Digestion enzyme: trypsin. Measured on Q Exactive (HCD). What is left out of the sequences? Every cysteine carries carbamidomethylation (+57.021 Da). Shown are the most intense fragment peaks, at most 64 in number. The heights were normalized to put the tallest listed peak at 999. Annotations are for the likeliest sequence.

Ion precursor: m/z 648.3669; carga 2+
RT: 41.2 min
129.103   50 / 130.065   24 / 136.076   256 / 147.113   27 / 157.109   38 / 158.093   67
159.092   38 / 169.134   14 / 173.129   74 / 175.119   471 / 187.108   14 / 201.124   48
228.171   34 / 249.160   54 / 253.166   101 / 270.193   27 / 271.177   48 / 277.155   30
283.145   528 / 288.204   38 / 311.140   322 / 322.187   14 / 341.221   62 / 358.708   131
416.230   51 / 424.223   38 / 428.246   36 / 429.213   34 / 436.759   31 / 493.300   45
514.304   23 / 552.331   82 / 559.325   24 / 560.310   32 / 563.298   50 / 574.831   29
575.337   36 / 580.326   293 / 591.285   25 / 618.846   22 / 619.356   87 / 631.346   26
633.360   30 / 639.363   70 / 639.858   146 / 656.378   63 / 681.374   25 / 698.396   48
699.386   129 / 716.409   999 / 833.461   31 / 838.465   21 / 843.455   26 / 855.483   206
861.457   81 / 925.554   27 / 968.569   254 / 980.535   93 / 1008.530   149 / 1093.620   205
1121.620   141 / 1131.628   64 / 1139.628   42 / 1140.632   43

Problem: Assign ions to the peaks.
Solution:
716.409,y6
283.145,a2
175.119,y1
311.140,b2
580.326,b4
136.076,Imm-Y
968.569,y8-NH3
855.483,y7-NH3
1093.620,a9
1008.530,b8
639.858,parent-NH3²⁺
1121.620,b9
358.708,y6²⁺
699.386,y6-NH3
980.535,a8
619.356,y5
552.331,a4
861.457,b7
639.363,parent-H2O²⁺
158.093,y1-NH3
1131.628,y9-NH3
249.160,int(YL-CO)
563.298,b4-NH3
271.177,y2-NH3
698.396,y6-H2O
493.300,y8²⁺
288.204,y2
157.109,y1-H2O
424.223,b3
575.337,y9²⁺ M+1
428.246,y7-NH3²⁺
429.213,int(PPSF)
436.759,y7²⁺
833.461,a7
277.155,int(YL)
574.831,y9²⁺
270.193,y2-H2O
843.455,b7-H2O

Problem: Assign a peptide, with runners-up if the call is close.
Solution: FYLRPPSFLR
Certainty: 99%
Lower-ranked matches: -

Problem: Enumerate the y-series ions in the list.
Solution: y1, y2, y5, y6, y7, y8 and y9.